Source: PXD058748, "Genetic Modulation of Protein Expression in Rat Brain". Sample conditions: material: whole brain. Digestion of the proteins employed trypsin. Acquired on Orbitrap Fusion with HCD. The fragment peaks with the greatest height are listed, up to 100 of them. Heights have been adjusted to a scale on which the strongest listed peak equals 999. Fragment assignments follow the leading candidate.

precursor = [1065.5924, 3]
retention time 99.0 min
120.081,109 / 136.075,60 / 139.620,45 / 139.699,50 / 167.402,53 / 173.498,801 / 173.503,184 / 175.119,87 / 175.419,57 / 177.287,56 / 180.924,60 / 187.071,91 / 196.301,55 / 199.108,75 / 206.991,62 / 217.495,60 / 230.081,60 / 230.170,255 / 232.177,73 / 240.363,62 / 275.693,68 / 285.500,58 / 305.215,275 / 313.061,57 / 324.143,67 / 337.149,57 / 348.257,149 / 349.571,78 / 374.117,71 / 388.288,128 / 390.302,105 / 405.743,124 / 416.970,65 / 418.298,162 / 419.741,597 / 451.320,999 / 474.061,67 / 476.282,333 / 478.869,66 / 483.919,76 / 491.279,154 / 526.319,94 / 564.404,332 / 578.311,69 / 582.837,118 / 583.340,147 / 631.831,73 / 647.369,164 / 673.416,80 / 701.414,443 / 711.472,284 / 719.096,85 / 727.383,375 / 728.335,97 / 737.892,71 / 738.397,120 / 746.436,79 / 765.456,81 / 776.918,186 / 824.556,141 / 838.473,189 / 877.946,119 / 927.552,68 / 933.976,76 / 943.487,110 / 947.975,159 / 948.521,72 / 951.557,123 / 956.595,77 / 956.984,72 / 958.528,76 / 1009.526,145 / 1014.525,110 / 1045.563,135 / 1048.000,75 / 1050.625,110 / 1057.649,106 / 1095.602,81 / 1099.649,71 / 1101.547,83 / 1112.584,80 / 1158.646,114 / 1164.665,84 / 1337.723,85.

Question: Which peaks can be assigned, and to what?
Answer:
- 451.320: y1 +K(tmtpro)
- 564.404: y2 +I
- 711.472: y3 +F
- 824.556: y4 +L
- 491.279: b2 +(tmtpro)-GE
- 701.414: b4 +PL
- 838.473: b5 +H
- 419.741: b5++
- 951.557: b6 +I
- 476.282: b6++
- 1050.625: b7 +V
- 1164.665: b8 +N
- 582.837: b8++
- 727.383: b11++ +SSD
- 776.918: b12++ +V
- 877.946: b14++ +SD
- 956.984: b16++ +GT
- 947.975: b16-H2O++
- 673.416: a4
- 120.081: imm F
- 305.215: tag ion
- 583.340: b8++ 13C

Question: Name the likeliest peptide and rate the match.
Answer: (tmtpro)-GEPLHIVNSSDVSDGTLLTMLFIK(tmtpro)
Confidence: 99%

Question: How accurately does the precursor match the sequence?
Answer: Theory gives m/z 1065.5924; the error is then 0.0 ppm.

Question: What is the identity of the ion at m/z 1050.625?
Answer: Assignment for m/z 1050.625: b7, i.e. the first 7 residues (GEPLHIV), charge 1+.

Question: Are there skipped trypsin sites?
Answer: No missed sites.